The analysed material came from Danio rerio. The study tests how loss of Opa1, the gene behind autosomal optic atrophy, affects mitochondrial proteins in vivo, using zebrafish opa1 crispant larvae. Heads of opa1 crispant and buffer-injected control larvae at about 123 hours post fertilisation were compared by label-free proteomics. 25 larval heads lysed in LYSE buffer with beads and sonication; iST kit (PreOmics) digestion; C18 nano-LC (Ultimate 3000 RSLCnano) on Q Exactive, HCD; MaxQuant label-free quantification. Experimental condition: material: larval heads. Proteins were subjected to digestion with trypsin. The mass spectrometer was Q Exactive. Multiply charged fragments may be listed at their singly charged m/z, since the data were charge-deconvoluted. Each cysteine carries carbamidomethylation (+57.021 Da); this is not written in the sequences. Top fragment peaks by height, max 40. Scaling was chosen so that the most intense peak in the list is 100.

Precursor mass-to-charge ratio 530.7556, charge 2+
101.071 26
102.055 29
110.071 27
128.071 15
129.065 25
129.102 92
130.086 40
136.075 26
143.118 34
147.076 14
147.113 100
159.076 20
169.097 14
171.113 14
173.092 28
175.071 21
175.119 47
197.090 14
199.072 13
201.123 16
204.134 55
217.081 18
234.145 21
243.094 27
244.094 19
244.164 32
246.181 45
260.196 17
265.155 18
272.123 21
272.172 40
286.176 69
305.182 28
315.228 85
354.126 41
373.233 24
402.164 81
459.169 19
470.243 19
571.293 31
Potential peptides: {"SSSDLTHTGR": "60%"}
Fragment assignments:
m/z 110.071: imm(H)
m/z 147.076: a2
m/z 175.071: b2
m/z 175.119: y1
m/z 244.094: b3-H2O
m/z 470.243: y4
m/z 571.293: y5